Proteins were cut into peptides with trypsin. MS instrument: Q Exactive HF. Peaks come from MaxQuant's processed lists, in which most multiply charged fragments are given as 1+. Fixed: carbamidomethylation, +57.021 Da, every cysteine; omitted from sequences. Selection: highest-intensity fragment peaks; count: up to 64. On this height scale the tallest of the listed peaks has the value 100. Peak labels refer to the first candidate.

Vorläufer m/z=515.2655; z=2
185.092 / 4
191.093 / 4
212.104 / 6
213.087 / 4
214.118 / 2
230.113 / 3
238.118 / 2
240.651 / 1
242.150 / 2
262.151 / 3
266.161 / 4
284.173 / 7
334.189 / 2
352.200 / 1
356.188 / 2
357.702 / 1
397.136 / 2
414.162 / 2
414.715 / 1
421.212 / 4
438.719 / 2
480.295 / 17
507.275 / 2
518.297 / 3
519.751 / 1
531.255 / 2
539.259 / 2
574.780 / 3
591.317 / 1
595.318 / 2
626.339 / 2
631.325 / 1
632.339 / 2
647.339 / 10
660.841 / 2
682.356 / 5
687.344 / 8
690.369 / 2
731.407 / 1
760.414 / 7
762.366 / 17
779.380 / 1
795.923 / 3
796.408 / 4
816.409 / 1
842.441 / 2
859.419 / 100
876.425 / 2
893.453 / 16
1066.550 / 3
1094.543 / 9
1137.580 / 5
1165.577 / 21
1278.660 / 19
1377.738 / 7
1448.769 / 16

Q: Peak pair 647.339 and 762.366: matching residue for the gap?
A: Between the peaks lies a gap of 115.027, matching aspartate (D), for which the residue mass is 115.027.

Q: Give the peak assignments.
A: [(518.297, "y4"), (647.339, "y5"), (762.366, "y6"), (859.419, "y7"), (421.212, "y7-H2O^2")]

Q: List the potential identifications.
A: AVPDEETLR (prob. 90%)

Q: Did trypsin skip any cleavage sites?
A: No.

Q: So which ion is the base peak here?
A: m/z 859.419 represents y7, namely the last 7 residues (PDEETLR), charge 1+.

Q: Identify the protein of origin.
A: Acetyltransferase (GNAT) family protein (SRIMR7_01950, A0ABY3YSF8), residues 86 to 94.